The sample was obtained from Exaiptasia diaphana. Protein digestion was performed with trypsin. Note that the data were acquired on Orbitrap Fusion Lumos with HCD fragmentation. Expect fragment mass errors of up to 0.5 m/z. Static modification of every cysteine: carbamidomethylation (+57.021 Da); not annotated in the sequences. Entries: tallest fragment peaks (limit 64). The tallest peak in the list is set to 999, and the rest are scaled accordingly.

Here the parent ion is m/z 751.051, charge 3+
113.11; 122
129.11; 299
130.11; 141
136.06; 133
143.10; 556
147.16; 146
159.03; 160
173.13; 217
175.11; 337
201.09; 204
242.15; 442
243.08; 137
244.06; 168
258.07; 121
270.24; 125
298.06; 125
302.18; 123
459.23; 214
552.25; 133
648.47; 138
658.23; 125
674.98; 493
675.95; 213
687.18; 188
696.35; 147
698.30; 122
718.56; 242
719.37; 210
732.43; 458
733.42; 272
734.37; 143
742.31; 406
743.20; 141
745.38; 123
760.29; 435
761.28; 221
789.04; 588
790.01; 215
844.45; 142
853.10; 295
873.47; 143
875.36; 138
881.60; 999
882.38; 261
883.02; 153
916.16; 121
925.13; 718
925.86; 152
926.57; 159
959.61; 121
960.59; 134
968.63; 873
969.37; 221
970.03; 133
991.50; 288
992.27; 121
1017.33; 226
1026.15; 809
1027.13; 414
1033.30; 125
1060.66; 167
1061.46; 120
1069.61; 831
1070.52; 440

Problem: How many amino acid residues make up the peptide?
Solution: Residue count: 21.

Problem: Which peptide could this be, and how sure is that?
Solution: LSDSSGQLDFVEVSRGDGVKR, probability 99%

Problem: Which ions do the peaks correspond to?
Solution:
175.11: y1
459.23: y4
552.25: y10^2
674.98: y12^2
732.43: y13^2
789.04: y14^2
853.10: y15^2
881.60: y16^2
925.13: y17^2
968.63: y18^2
1026.15: y19^2
1069.61: y20^2
201.09: b2
925.86: b18^2
298.06: b3-H2O
658.23: b7-NH3
173.13: a2
745.38: precursor-H2O^3

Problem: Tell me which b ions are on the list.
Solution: b2 and b18.

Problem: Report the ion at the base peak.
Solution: The signal at m/z 881.60 corresponds to y16^2, namely the last 16 residues (GQLDFVEVSRGDGVKR), charge 2+.